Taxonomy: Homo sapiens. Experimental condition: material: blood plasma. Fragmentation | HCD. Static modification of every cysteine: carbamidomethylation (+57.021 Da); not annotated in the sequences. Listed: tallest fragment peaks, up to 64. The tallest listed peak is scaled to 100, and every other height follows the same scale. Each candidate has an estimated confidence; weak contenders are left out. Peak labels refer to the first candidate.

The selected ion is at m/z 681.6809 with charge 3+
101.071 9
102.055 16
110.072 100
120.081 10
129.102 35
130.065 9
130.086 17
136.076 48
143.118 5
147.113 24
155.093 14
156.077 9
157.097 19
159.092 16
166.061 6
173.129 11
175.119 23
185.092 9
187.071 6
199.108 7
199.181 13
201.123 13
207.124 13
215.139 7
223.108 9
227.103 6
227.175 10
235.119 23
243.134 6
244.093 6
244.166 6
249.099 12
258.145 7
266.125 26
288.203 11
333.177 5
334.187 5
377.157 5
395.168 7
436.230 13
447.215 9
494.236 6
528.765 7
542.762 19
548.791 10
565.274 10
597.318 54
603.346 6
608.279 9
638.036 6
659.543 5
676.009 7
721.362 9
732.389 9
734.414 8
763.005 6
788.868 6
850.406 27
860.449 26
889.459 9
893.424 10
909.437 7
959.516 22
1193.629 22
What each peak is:
175.119  y1
603.346  y5
732.389  y6
860.449  y7
959.516  y8
548.791  y9²⁺
1193.629  y10
597.318  y10²⁺
889.459  y15²⁺
266.125  b2
395.168  b3
494.236  b4
608.279  b5
721.362  b6
850.406  b7
542.762  b9²⁺
249.099  b2-NH3
377.157  b3-H2O
676.009  precursor-NH3³⁺
199.108  internal EP-CO
207.124  internal PH-CO
215.139  internal LE-CO
227.103  internal EP
235.119  internal PH
243.134  internal LE
334.187  internal PHV
101.071  Q immonium
102.055  E immonium
110.072  H immonium
Likeliest peptide: HQEVNLEPHVQEIEVSR (prob. 0.99)
Mods: none
Molecular formula: C87H139N27O30
Calculated monoisotopic mass: 2042.0181 Da
Precursor error: +1.3 ppm
Share of listed intensity explained: 55%
Cleavages seen: 12 of 16